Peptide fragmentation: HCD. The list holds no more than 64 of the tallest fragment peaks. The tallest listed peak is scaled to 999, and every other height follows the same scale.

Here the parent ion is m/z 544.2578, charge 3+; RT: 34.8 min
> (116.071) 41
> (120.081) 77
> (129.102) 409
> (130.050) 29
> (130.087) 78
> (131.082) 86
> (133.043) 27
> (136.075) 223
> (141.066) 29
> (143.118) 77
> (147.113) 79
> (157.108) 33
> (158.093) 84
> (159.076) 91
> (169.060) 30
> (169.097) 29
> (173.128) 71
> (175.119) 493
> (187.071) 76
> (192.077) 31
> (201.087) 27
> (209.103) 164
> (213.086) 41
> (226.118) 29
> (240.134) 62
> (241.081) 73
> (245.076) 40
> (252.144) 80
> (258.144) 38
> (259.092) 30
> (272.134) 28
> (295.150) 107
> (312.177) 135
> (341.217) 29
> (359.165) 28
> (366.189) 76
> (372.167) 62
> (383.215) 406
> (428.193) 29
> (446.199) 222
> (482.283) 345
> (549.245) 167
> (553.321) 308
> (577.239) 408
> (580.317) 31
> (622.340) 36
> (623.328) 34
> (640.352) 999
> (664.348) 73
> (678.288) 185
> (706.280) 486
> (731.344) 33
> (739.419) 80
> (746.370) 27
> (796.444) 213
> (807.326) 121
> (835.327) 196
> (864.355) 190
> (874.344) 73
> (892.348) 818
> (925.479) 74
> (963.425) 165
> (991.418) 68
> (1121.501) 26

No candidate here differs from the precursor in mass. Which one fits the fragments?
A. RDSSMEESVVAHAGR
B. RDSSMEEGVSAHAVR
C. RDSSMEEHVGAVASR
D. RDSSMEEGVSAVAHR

D
Matched b and y ions by option: 9 for A, 15 for B, 9 for C and 17 for D.

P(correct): 99%
Peak labels: y6 at 640.352, b8 at 892.348, y1 at 175.119, b6 at 706.280, b5 at 577.239, y3 at 383.215, y4 at 482.283, y5 at 553.321, b4 at 446.199, y8 at 796.444, b7 at 835.327, a8 at 864.355, a6 at 678.288, a5 at 549.245, a9 at 963.425, internal-AH at 209.103, y2 at 312.177, a7 at 807.326, y2-NH3 at 295.150, internal-SA at 159.076, internal-SA-CO at 131.082, y1-NH3 at 158.093, y7 at 739.419, y3-NH3 at 366.189, internal-EG at 187.071, y9 at 925.479, internal-EE-H2O at 241.081, b8-H2O at 874.344, b9 at 991.418, internal-VSA-H2O at 240.134, internal-VSA at 258.144, y6-H2O at 622.340, y6-NH3 at 623.328, y1-H2O at 157.108, internal-EE at 259.092, internal-EG-H2O at 169.060, internal-SA-H2O at 141.066, b4-H2O at 428.193, b3 at 359.165, b2 at 272.134